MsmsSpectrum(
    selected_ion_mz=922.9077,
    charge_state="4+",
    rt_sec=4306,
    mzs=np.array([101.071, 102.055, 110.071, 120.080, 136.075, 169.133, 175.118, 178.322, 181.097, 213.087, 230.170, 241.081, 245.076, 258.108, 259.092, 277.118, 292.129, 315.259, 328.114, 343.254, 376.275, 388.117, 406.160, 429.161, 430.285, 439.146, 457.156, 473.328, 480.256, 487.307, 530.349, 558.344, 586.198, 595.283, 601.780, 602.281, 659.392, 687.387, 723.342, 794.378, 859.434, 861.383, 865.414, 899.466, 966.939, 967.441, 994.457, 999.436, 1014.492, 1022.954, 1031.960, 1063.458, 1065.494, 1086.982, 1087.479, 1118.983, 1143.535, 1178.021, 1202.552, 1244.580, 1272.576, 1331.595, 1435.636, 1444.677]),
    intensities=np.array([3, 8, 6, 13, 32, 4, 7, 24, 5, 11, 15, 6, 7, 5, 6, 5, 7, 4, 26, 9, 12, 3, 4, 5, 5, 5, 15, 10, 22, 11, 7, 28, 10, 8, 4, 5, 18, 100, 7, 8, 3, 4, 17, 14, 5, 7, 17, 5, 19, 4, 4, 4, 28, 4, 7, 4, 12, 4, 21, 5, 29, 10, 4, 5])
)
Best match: [TMT6plex]-LSGAEPDDEEYQEFEEM[Oxidation]LEHAEAAQDFASR (0.99)
PTMs: a TMT 6/10/11-plex tag on the N-terminus and oxidation on M17; Error: +0.5 ppm; Intensity explained: 84%; Bonds covered: 22 of 29
Peaks accounted for: Imm-Q at 101.071, Imm-E at 102.055, Imm-H at 110.071, Imm-F at 120.080, Imm-Y at 136.075, y1 at 175.118, internal-PD at 213.087, cleaved tag at 230.170, internal-EE-H2O at 241.081, internal-DE at 245.076, internal-QE at 258.108, internal-EE at 259.092, internal-EF at 277.118, internal-YQ at 292.129, a1 at 315.259, internal-PDD at 328.114, b1 at 343.254, internal-EFE at 406.160, b2 at 430.285, internal-EPDD at 457.156, y4 at 480.256, b3 at 487.307, a4 at 530.349, b4 at 558.344, internal-PDDEE at 586.198, y5 at 595.283, y11++ at 601.780, y11++ iso1 at 602.281, a5 at 659.392, b5 at 687.387, y6 at 723.342, y7 at 794.378, y8 at 865.414, b7 at 899.466, y9 at 994.457, b8 at 1014.492, y18++ at 1063.458, y10 at 1065.494, y19-NH3++ at 1118.983, b9 at 1143.535, y11 at 1202.552, a10 at 1244.580, b10 at 1272.576, y12 at 1331.595, b11 at 1435.636, y13 at 1444.677

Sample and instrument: The biological material was derived from Mus musculus. Sample conditions: strain: C57BL/6J; material: quadriceps muscle; extract: TiO2 phosphopeptide enrichment (acetyl-lysine flow-through); sex: female; mixed groups: young, aged, aged + Corylin, pooled reference. The digest was prepared with trypsin. Which instrument? Orbitrap Fusion Lumos.